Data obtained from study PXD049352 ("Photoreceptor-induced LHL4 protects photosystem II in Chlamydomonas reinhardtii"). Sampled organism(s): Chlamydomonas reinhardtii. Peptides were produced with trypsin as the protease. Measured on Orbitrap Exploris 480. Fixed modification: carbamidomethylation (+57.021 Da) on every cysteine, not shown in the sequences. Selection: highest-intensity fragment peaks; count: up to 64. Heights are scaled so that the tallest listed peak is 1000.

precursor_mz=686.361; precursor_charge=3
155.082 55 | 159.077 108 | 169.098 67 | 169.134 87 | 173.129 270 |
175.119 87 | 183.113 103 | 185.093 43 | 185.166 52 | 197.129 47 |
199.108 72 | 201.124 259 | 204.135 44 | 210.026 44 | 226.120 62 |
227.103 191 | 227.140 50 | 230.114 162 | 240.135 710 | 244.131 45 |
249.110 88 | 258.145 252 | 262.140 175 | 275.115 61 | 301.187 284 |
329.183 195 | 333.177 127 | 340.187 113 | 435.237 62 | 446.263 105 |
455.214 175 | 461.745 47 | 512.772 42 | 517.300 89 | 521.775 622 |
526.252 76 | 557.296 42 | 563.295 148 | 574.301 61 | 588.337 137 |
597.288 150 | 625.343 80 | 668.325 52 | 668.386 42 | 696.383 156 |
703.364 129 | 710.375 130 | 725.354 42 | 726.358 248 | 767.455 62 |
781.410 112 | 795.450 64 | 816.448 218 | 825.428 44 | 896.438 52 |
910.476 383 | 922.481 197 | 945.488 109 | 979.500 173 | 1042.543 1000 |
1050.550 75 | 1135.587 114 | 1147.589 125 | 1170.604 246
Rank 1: RNPVTGAVDPAGPVYGAPYR [90%]
PTMs: none | Calculated mass: 2056.0490 Da | Intensity explained: 37% | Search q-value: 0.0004 | Protein's organism: Chlamydomonas reinhardtii | Measured neutral mass: 2056.061 Da | Residues the ladder does not order: R1-G6, P10-A11, G16-A17, P18-Y19
Ion assignments: 175.119 is y1, 435.237 is y3, 563.295 is y5, 726.358 is y6, 825.428 is y7, 922.481 is y8, 461.745 is y8++, 979.500 is y9, 1147.589 is y11, 574.301 is y11++, 625.343 is b6, 696.383 is b7, 795.450 is b8, 910.476 is b9, 1135.587 is b12, 668.386 is a7, 767.455 is a8, 226.120 is internal-PAG, 230.114 is internal-TGA, 240.135 is internal-VTG-H2O, 258.145 is internal-VTG, 329.183 is internal-VTGA